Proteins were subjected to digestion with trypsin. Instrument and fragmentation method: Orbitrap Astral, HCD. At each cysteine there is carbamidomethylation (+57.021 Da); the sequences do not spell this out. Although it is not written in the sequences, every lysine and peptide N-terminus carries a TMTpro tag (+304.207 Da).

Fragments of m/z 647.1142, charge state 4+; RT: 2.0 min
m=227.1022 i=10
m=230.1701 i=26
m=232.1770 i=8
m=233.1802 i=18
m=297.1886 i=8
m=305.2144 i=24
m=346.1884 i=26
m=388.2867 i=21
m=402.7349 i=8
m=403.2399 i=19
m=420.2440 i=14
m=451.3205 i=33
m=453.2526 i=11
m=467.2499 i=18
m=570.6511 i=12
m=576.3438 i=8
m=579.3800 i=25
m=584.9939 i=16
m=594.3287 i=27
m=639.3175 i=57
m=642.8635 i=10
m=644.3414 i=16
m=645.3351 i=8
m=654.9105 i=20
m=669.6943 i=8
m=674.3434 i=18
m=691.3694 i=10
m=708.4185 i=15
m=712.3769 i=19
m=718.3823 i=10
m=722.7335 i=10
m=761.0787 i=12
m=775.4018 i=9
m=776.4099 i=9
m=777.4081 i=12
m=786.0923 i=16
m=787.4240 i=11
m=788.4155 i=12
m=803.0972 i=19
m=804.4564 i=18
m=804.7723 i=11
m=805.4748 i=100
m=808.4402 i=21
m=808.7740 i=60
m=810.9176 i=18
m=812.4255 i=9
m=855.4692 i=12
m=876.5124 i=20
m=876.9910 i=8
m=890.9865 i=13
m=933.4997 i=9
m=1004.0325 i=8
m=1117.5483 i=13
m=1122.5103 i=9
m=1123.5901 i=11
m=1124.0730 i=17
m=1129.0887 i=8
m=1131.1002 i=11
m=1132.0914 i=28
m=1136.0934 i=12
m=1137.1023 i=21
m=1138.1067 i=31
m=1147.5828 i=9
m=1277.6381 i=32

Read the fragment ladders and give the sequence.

The precursor has m/z 647.1142 and charge 4+, which gives a neutral mass of 2584.428 Da.

Starting from water plus a proton (19.018), the y series reads from the C-terminus:
y1 451.3205: +432.3027 = K(+304.21)
y2 579.3800: +128.0595 = Q
y3 708.4185: +129.0385 = E
y4 805.4748: +97.0563 = P
y5 876.5124: +71.0376 = A
MH+ exceeds the last y ion by 1708.92, corresponding to residues left unassigned

Reading the b ions from the N-terminus, with a proton (1.007) as the start:
b1 420.2440: +419.2367 = D with the terminal +304.21
b2 576.3438: +156.0998 = R
b3 691.3694: +115.0256 = D
b4 804.4564: +113.0870 = L/I
b5 933.4997: +129.0433 = E
b? 1277.6381: +344.1384 = residues left unassigned

Across the two ladders, b 1277.6381 to the complement of y 876.5124: 432.29 = K(+304.21)

Reading, N- to C-terminus: DRDLE<344.1384>KAPEQK (unresolved stretches are given as masses). L = Leu or Ile.

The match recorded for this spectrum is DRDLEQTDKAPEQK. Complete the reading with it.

344.1384 = QTD (calculated 344.133)
Calculated mass 2584.428 Da; observed 2584.428 Da.

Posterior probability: 0.99
Peak assignments: internal PE = 227.10, intact tag = 305.21, b3(2+) = 346.19, b4(2+) = 402.73, y4(2+) = 403.24, b1 = 420.24, y1 = 451.32, b5(2+) = 467.25, b9(3+) = 570.65, b2 = 576.34, y2 = 579.38, b10(3+) = 594.33, b8(2+) = 639.32, precursor-NH3(4+) = 642.86, y6(2+) = 654.91, b12(3+) = 669.69, b3-NH3 = 674.34, b3 = 691.37, y3 = 708.42, b13(3+) = 712.38, y13(3+) = 722.73, b4-NH3 = 787.42, b4 = 804.46, y4 = 805.47, b9(2+) = 855.47, y5 = 876.51, b10(2+) = 890.99, b5 = 933.50, b12(2+) = 1004.03, b8 = 1277.64